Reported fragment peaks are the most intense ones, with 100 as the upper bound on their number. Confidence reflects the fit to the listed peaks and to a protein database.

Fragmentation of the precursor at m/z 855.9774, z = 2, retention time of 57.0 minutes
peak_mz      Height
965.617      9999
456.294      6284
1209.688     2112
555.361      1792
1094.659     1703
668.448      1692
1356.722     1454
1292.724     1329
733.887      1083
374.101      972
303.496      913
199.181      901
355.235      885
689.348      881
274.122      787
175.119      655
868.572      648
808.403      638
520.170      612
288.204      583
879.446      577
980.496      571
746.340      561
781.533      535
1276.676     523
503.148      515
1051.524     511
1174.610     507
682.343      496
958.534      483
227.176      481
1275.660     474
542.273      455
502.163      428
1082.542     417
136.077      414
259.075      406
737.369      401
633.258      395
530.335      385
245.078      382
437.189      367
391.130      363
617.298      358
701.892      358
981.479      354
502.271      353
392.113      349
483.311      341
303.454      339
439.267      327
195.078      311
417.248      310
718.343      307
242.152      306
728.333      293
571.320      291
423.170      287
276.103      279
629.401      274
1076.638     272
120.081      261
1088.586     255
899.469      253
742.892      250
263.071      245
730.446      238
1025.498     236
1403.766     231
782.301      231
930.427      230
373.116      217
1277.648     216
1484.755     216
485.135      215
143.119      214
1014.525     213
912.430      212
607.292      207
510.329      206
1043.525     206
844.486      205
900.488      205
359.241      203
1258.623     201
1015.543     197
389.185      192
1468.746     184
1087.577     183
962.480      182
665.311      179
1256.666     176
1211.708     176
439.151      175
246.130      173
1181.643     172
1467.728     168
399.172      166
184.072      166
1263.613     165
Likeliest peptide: LLQM(ox)DEPSIIVPALR
Conf.: 0.99
Mods: oxidation on M4 | Chemical formula: C76H131N19O23S | Precursor mass error: +1.0 ppm | Matched intensity: 66% | Cleavages seen: 13 of 14 | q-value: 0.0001 | Protein: Importin subunit alpha (Pen, P52295) | Residues: 290-304 | Species: Drosophila melanogaster | Observed mass: 1709.940 Da
Fragment assignments: 175.119 is y1 | 199.181 is a2 | 227.176 is b2 | 242.152 is int(LQ) | 245.078 is int(DE) | 263.071 is int(M(ox)D) | 276.103 is int(QM(ox)) | 288.204 is y2 | 355.235 is b3 | 359.241 is y3 | 374.101 is int(M(ox)DE-H2O) | 389.185 is int(LQM(ox)) | 391.130 is int(QM(ox)D) | 392.113 is int(M(ox)DE) | 439.267 is y4-NH3 | 456.294 is y4 | 483.311 is y9^2 | 502.271 is b4 | 510.329 is int(PSIIV) | 520.170 is int(QM(ox)DE) | 555.361 is y5 | 617.298 is b5 | 668.448 is y6 | 682.343 is b6-CH4SO | 718.343 is a6 | 728.333 is b6-H2O | 733.887 is y13-H2O^2 | 742.892 is y13^2 | 746.340 is b6 | 781.533 is y7 | 868.572 is y8 | 930.427 is b8 | 965.617 is y9 | 1025.498 is b9-H2O | 1094.659 is y10 | 1209.688 is y11 | 1292.724 is y12-CH4SO | 1356.722 is y12

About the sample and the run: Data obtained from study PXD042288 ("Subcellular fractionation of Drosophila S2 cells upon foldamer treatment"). Organism(s): Drosophila melanogaster. Conditions of this sample: material: cultured cells; medium: Schneider's Drosophila medium; time: 48 h. Enzymatic digestion was performed using trypsin. Instrument: Q Exactive HF; fragmentation: HCD.